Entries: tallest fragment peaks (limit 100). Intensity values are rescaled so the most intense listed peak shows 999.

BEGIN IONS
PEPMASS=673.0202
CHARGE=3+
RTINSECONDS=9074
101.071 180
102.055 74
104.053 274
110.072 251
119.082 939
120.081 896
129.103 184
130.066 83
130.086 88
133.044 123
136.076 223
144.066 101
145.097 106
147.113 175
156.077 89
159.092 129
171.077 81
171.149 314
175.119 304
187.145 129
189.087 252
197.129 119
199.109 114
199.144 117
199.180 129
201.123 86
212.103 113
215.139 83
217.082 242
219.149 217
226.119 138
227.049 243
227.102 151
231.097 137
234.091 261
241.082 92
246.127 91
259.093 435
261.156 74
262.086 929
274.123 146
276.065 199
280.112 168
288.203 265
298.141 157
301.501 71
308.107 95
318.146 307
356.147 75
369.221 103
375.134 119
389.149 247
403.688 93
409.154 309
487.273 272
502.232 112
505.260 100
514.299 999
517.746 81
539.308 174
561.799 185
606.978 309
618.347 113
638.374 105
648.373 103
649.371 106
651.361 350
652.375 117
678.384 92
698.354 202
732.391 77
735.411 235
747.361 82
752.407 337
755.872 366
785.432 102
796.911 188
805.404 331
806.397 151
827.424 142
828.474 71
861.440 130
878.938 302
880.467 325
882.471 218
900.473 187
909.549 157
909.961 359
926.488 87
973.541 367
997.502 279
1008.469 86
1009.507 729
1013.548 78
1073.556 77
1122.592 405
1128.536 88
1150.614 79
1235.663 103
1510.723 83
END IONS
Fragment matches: y1 +R 175.119; y5 539.308; y6 +V 638.374; y7 +F 785.432; y8 +D 900.473; y9 +I 1013.548; y10 +H 1150.614; y13++ +LAE 732.391; y15++ +EE 861.440; y16++ +P 909.961; y16+++ 606.978; b2 +VV 199.144; b15++ 796.911; y8-H2O 882.471; a2 171.149; immonium E 102.055; immonium H 110.072; immonium F 120.081
Peptide call: VVPEELAEHIDFVGGLHR
Estimated probability: 99%
PTMs: none
Theoretical neutral mass: 2016.0429 Da
Intensity explained: 19%
Cleavages seen: 11 of 17
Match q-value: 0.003
Protein's organism: Gallus gallus
Measured neutral mass: 2016.039 Da
Termini: one end was not made by the enzyme
Residues whose order the peaks leave open: L6-E8, L16-H17

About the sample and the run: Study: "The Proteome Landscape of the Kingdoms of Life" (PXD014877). Conditions of this sample: organism: Gallus gallus; fraction: high-pH fraction 7. The sample was digested using trypsin. Fragmentation was carried out by HCD, with Q Exactive as the instrument.